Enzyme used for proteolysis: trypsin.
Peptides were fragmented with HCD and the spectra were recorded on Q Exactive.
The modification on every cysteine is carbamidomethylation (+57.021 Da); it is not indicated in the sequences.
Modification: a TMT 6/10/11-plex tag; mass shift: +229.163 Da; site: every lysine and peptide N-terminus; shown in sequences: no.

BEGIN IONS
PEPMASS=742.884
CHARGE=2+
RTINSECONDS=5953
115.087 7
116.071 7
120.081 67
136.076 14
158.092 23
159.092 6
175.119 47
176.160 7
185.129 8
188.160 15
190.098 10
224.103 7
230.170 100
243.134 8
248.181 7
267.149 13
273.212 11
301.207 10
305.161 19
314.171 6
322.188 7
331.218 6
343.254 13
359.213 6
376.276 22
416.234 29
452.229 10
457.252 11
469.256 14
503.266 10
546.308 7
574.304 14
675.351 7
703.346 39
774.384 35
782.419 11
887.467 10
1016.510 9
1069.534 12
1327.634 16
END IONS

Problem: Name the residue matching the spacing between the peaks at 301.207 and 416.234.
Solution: The gap comes to 115.027. The residue that fits is aspartate (D), residue mass 115.027.

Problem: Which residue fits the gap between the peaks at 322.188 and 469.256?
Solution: The two peaks differ by 147.068; this matches phenylalanine (F), residue mass 147.068.

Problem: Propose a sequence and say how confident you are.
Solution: ADSAEALEFFR
Match confidence: high, 99%

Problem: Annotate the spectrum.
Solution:
120.081 → imm. F
158.092 → y1-NH3
175.119 → y1
185.129 → int(AL)
230.170 → cleaved tag
243.134 → int(LE)
273.212 → a1
301.207 → b1
305.161 → y2-NH3
314.171 → int(EAL)
322.188 → y2
416.234 → b2
452.229 → y3-NH3
469.256 → y3
503.266 → b3
546.308 → a4
574.304 → b4
675.351 → a5
703.346 → b5
774.384 → b6
782.419 → y6
887.467 → b7
1016.510 → b8
1069.534 → y9